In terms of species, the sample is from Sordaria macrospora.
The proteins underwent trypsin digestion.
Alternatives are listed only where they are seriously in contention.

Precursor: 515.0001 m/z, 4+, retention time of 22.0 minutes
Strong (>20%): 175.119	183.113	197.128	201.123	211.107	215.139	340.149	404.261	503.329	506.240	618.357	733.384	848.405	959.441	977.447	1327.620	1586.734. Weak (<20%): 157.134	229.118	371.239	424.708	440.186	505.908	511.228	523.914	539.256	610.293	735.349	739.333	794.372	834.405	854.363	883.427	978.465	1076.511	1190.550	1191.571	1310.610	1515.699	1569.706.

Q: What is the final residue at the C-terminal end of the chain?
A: Arginine, i.e. R.

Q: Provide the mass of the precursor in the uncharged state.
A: From (m/z − 1.00728) × 4 we get 2055.971 Da.

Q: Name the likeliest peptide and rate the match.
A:
1. EVELASTHNVEDN(deam)DVTKR, 99%

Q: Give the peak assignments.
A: 733.384 is y6; 1586.734 is y14; 618.357 is y5; 201.123 is a2; 503.329 is y4; 848.405 is y7; 404.261 is y3; 1327.620 is y11; 211.107 is b2-H2O; 340.149 is b3-H2O; 977.447 is y8; 959.441 is y8-H2O; 175.119 is y1; 1515.699 is y13; 1190.550 is y10; 229.118 is b2; 610.293 is y16+++; 505.908 is y13+++; 1569.706 is y14-NH3; 440.186 is int(STHN); 424.708 is y7++; 1191.571 is b11-H2O; 1076.511 is y9